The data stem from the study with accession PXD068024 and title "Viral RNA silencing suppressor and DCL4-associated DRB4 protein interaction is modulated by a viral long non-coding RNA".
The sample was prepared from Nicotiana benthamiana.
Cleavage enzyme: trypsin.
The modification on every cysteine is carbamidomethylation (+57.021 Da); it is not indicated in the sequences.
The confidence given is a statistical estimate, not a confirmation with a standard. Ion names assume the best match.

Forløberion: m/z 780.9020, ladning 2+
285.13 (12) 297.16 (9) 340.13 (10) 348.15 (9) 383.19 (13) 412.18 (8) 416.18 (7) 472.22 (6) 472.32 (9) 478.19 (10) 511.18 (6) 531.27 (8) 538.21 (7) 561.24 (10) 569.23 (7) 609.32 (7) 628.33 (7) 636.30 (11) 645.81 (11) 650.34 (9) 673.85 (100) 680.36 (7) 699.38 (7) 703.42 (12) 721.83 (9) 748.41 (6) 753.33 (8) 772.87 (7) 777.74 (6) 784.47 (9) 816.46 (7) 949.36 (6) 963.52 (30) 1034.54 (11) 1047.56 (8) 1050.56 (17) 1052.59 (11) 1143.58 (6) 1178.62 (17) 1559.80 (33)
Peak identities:
472.32: y4
816.46: y7
963.52: y8
1050.56: y9
1178.62: y10
673.85: y12++
383.19: b4
297.16: internal PAQ
412.18: internal DPAQ
Plausible peptides: {"VDPAQSFNTEALLR": 0.90}
Modified residues: none; Elemental formula: C68H109N19O23; Cleavages seen: 6 of 13; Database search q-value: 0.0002; Neutral mass: 1559.789 Da